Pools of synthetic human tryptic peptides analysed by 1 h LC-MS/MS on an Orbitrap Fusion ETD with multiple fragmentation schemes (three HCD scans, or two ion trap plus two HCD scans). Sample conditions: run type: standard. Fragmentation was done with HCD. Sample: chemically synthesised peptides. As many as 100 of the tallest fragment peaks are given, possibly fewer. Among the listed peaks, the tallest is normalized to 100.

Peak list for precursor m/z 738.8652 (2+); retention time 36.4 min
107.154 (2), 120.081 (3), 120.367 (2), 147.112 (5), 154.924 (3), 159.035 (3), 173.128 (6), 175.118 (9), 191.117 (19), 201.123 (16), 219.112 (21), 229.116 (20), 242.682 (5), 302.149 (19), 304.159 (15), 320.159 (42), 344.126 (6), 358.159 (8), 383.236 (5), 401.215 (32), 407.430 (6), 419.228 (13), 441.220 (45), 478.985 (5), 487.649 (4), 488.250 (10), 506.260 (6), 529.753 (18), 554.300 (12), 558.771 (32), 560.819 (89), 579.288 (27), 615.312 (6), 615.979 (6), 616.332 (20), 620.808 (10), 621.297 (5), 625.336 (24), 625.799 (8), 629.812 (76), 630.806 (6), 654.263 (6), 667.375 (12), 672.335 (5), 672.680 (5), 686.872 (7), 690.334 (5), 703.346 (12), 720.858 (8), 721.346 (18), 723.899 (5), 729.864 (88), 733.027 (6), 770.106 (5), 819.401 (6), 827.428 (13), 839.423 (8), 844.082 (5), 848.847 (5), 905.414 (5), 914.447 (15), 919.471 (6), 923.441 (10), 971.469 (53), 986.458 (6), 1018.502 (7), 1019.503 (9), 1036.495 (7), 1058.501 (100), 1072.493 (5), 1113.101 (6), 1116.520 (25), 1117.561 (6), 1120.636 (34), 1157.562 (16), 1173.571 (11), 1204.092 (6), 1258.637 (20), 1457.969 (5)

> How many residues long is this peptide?
It contains 13 residues.

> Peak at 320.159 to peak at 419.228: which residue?
The peaks are 99.069 apart, matching valine (V) with residue mass 99.068.

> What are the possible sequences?
AFTVSGSC(+57.02)LIHER
Certainty: 99%
Other contenders: none found

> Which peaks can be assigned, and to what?
1058.50 (y9); 729.86 (parent-H2O^2); 629.81 (y11^2); 971.47 (y8); 441.22 (y3); 320.16 (b3); 401.22 (b4-H2O); 579.29 (y10^2); 219.11 (b2); 191.12 (a2); 302.15 (b3-H2O); 529.75 (y9^2); 1157.56 (y10); 201.12 (int. TV); 914.45 (y7); 304.16 (y2); 419.23 (b4); 554.30 (y4); 703.35 (y12^2); 1173.57 (b11); 620.81 (y11-H2O^2); 488.25 (b5-H2O); 175.12 (y1); 1018.50 (b10-H2O); 506.26 (b5); 173.13 (int. TV-CO); 905.41 (b9-H2O); 621.30 (y11-NH3^2); 120.08 (immonium F)

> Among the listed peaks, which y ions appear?
y1, y2, y3, y4, y7, y8, y9, y10, y11 and y12.

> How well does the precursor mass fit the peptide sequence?
Theoretical m/z 738.8668; mass error -2.2 ppm.

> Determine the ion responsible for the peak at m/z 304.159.
m/z 304.159 is labelled y2, which refers to the last 2 residues (ER), charge 1+.

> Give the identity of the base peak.
At m/z 1058.501: y9, corresponding to the last 9 residues (SGSCLIHER), charge 1+.